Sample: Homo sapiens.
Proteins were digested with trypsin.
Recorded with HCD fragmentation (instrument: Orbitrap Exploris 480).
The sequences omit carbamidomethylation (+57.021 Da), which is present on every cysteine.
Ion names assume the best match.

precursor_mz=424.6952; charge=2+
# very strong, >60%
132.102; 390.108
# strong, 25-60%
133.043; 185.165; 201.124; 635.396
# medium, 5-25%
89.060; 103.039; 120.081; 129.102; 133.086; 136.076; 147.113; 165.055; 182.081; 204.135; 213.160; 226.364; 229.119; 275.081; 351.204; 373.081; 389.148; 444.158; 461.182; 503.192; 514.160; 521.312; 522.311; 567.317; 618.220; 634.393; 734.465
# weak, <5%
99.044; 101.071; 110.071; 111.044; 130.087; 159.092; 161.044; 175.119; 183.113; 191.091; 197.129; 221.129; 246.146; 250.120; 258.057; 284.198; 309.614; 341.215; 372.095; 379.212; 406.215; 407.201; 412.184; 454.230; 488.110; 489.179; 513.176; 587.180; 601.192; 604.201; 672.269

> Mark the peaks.
132.102 is y1 | 133.043 is imm C(cam) | 201.124 is a2 | 213.160 is y2-H2O | 229.119 is b2 | 389.148 is b3 | 390.108 is CND internal | 489.179 is CNDV internal | 503.192 is b4 | 601.192 is b5-NH3 | 618.220 is b5

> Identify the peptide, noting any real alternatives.
DICNDVL
Certainty: very likely

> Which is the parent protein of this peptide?
14-3-3 protein beta/alpha (YWHAB, P31946), residues 94 to 100 (shared; other genes: 1).